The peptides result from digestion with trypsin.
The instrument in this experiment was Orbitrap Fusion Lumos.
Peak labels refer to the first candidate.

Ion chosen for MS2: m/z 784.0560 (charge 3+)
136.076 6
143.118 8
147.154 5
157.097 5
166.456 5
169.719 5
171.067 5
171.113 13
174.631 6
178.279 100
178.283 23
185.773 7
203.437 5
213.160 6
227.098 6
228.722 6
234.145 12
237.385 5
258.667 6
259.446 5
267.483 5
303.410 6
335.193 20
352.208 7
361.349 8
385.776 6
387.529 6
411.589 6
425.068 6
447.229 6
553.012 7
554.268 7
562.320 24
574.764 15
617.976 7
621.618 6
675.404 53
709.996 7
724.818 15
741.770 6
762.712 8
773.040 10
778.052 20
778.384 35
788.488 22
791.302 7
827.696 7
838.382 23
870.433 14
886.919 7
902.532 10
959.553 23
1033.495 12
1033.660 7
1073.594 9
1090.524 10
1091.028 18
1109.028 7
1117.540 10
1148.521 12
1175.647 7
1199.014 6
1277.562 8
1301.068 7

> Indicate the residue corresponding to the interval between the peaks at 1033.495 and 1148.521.
Observed 115.026, residue mass 115.027, matched to aspartate (D).

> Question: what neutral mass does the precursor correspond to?
First m/z − 1.00728, then × 3: 2349.146 Da.

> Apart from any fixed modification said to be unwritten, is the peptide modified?
No, nothing to report.

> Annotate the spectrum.
y2+ (234.145), y3+ (335.193), y5+ (562.320), y6+ (675.404), y7+ (788.488), y8+ (902.532), y9+ (959.553), y10+ (1073.594), y19++ (1090.524), b2+ (171.113), b8+ (870.433), b9+ (1033.495), b10+ (1148.521), b10++ (574.764), b11+ (1277.562), b13++ (724.818), b15++ (838.382), y20-NH3++ (1117.540), a2+ (143.118), p-H2O+++ (778.052), p-NH3+++ (778.384), imm(Y) (136.076), y19++ iso1 (1091.028)

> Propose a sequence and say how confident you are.
VAEDAREVYDENGNIINLTSK (confidence 99%)

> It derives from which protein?
Transcriptional regulatory protein CssR (cssR, O32192), residues 139 to 159.

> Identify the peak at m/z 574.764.
You are looking at b10++ at m/z 574.764, which corresponds to the first 10 residues (VAEDAREVYD), charge 2+.

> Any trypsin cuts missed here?
1, after R6.

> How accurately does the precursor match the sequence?
The error is +0.6 ppm relative to the theoretical m/z of 784.0556.